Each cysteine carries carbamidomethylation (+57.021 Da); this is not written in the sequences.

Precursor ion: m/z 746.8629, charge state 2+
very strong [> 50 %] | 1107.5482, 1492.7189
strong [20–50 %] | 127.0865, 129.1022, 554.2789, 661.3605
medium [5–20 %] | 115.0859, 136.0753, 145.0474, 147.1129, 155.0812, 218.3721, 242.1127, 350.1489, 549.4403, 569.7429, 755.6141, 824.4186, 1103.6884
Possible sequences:
  GPSGSPWYGSDRVK (high, 90%)
PTMs: none
Chemical formula: C66H97N19O21
Calculated mass: 1491.7106 Da
Share of listed intensity explained: 86%
Bonds covered: 6 of 13
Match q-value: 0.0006
Order not shown by the fragments: G1-P2, G4-S5, P6-W7, G9-V13
Assignments: 127.09 a2, 129.10 y1-H2O, 136.08 imm Y, 147.11 y1, 155.08 b2, 242.11 b3, 350.15 int(WY), 554.28 y9++, 661.36 y6, 824.42 y7, 1107.55 y9, 1492.72 p

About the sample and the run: The biological material was derived from Arabidopsis thaliana. Anti-GFP co-immunoprecipitation from 14-day-old Arabidopsis seedlings; LC-MS/MS on a Q Exactive Plus with HCD fragmentation. Recorded for this sample: material: seedlings; time: 14 days; extract: anti-GFP co-immunoprecipitate. Peptides were produced with trypsin as the protease. Fragments with a clear isotope pattern were recalculated as singly charged ions.